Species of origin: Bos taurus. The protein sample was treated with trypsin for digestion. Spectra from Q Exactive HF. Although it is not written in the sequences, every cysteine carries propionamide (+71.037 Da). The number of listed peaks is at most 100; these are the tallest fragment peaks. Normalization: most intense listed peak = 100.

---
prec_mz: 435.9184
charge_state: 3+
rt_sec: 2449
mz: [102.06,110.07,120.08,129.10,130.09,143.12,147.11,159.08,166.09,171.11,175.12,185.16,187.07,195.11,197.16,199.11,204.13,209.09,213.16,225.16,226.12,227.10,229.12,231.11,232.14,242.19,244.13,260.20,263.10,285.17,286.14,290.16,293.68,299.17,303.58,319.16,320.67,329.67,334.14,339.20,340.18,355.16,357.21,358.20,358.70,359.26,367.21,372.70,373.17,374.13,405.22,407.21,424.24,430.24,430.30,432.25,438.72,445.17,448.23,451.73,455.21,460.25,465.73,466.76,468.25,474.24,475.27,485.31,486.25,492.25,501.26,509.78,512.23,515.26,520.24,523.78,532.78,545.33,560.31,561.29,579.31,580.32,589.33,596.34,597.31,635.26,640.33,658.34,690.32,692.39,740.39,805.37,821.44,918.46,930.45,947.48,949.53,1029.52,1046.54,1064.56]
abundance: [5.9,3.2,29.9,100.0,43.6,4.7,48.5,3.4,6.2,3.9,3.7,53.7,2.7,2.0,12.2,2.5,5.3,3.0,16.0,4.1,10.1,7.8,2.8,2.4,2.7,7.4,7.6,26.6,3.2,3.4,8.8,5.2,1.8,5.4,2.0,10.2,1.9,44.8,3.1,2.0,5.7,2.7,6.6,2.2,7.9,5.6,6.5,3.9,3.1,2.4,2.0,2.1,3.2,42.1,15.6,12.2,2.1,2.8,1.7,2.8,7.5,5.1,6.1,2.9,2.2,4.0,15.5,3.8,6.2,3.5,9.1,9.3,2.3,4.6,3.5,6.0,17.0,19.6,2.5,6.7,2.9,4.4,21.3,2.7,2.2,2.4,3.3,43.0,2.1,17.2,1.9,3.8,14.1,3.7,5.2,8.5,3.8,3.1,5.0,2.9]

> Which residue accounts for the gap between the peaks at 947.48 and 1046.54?
With a residue mass of 99.07, valine (V) matches the gap of 99.06.

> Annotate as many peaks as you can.
147.11 (y1+), 260.20 (y2+), 359.26 (y3+), 430.30 (y4+), 545.33 (y5+), 692.39 (y6+), 821.44 (y7+), 949.53 (y8+), 475.27 (y8++), 1064.56 (y9+), 532.78 (y9++), 589.33 (y10++), 242.19 (b2+), 357.21 (b3+), 485.31 (b4+), 438.72 (b7++), 947.48 (b8+), 474.24 (b8++), 1046.54 (b9+), 523.78 (b9++), 580.32 (b10++), 129.10 (y1-H2O+), 130.09 (y1-NH3+), 466.76 (y8-NH3++), 225.16 (b2-NH3+), 339.20 (b3-H2O+), 340.18 (b3-NH3+), 596.34 (b5-H2O+), 299.17 (b5-NH3++), 372.70 (b6-NH3++), 930.45 (b8-NH3+), 465.73 (b8-NH3++), 1029.52 (b9-NH3+), 515.26 (b9-NH3++), 430.24 (p-NH3+++), 143.12 (internal AV-CO), 159.08 (internal DA-CO), 171.11 (internal AV), 185.16 (internal VL-CO), 187.07 (internal DA), 213.16 (internal VL), 229.12 (internal ID), 244.13 (internal DK), 263.10 (internal FD), 286.14 (internal DAV), 355.16 (internal DKE-H2O), 373.17 (internal DKE), 486.25 (internal IDKE), 520.24 (internal DKEF), 102.06 (immonium E), 120.08 (immonium F)

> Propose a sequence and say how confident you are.
KIDKEFDAVLK
Confidence in the match: firm

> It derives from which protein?
Carboxymethylenebutenolidase homolog (CMBL, A0AAA9S4I6), residues 126 to 136.

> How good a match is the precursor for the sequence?
The calculated m/z equals 435.9186; accordingly, the error equals -0.5 ppm.

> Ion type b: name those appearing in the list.
b2, b3, b4, b7, b8, b9 and b10.

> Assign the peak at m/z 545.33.
Ion y5+ is the peak at m/z 545.33: the last 5 residues (DAVLK), charge 1+.